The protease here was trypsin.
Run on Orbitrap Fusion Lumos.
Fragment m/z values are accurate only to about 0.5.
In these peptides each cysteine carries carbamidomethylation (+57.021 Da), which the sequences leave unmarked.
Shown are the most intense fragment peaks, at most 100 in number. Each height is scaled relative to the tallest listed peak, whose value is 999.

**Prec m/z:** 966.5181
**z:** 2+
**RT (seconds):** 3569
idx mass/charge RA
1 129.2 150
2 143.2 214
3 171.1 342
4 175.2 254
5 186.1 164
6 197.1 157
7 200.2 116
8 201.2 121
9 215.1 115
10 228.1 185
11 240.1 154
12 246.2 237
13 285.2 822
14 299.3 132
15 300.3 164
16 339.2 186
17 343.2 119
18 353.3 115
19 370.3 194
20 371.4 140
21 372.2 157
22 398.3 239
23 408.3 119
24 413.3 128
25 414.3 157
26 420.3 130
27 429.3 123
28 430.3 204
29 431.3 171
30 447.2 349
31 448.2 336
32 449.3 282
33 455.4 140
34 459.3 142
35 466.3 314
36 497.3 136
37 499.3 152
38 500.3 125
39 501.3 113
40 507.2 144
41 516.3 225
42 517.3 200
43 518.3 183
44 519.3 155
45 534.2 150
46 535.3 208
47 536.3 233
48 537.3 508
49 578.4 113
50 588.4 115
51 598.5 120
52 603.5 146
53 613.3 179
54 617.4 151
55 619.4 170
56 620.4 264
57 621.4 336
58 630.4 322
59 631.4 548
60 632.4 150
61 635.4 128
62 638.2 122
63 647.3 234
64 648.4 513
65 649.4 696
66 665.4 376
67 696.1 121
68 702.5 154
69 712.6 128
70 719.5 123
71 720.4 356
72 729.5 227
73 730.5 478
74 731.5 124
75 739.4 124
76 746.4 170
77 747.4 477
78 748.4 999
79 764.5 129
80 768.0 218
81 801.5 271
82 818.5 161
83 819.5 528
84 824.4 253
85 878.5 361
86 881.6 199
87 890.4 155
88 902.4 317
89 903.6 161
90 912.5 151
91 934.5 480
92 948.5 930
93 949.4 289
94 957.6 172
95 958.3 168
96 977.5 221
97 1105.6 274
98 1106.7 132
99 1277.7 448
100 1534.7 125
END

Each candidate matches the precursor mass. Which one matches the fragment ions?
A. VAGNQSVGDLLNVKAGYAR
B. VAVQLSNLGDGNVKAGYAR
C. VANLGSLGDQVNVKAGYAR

Answer: C (VANLGSLGDQVNVKAGYAR).

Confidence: very high
Assigned peaks: 175.2 -> y1 +R, 246.2 -> y2 +A, 466.3 -> y4 +GY, 537.3 -> y5 +A, 665.4 -> y6 +K, 764.5 -> y7 +V, 878.5 -> y8 +N, 977.5 -> y9 +V, 1105.6 -> y10 +Q, 1277.7 -> y12 +GD, 696.1 -> y13²⁺ +L, 739.4 -> y14²⁺ +S, 1534.7 -> y15 +G, 768.0 -> y15²⁺, 824.4 -> y16²⁺ +L, 881.6 -> y17²⁺ +N, 171.1 -> b2 +VA, 285.2 -> b3 +N, 398.3 -> b4 +L, 455.4 -> b5 +G, 228.1 -> y2-H2O, 647.3 -> y6-H2O, 648.4 -> y6-NH3, 746.4 -> y7-H2O, 747.4 -> y7-NH3, 143.2 -> a2, 370.3 -> a4, 957.6 -> p-H2O²⁺, 1106.7 -> y10 M+1